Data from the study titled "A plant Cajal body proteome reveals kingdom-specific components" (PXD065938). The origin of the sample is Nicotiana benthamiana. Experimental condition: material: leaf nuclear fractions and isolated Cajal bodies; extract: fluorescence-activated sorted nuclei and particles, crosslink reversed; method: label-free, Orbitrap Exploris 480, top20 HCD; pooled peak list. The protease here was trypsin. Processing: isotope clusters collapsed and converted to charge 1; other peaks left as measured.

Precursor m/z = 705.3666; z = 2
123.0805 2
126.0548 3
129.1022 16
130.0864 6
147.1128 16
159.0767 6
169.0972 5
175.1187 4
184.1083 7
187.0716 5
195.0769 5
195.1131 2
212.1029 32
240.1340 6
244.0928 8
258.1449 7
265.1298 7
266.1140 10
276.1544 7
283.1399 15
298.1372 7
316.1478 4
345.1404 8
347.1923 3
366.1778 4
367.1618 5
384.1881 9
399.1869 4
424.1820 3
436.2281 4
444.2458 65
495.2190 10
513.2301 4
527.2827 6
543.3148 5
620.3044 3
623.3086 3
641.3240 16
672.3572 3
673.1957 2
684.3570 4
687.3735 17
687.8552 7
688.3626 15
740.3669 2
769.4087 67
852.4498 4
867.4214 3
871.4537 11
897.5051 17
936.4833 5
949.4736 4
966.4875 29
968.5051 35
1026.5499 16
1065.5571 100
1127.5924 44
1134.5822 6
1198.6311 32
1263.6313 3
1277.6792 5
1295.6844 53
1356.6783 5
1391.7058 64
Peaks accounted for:
147.1128,y1+ +K
276.1544,y2+ +E
347.1923,y3+ +A
444.2458,y4+ +P
543.3148,y5+ +V
672.3572,y6+ +E
769.4087,y7+ +P
897.5051,y8+ +K
1026.5499,y9+ +E
1127.5924,y10+ +T
1198.6311,y11+ +A
1295.6844,y12+ +P
212.1029,b2+ +NP
283.1399,b3+ +A
384.1881,b4+ +T
513.2301,b5+ +E
641.3240,b6+ +K
867.4214,b8+ +PE
966.4875,b9+ +V
1134.5822,b11+ +PA
1263.6313,b12+ +E
129.1022,y1-H2O+
130.0864,y1-NH3+
258.1449,y2-H2O+
1277.6792,y12-H2O+
195.0769,b2-NH3+
265.1298,b3-H2O+
266.1140,b3-NH3+
366.1778,b4-H2O+
367.1618,b4-NH3+
495.2190,b5-H2O+
623.3086,b6-H2O+
184.1083,a2+
169.0972,PA internal
298.1372,PAE internal
399.1869,PATE internal
527.2827,PATEK internal
Candidates, best first:
1. NPATEKPEVPAEK - firm
Modifications: none; Molecular formula: C61H100N16O22; Monoisotopic mass: 1408.7198 Da; Mass error: -0.8 ppm; Protein: Histone H2B (LOC104220634, A0A1U7VU10); Position in protein: 13-25; Neutral mass: 1408.719 Da; Order taken from the database: none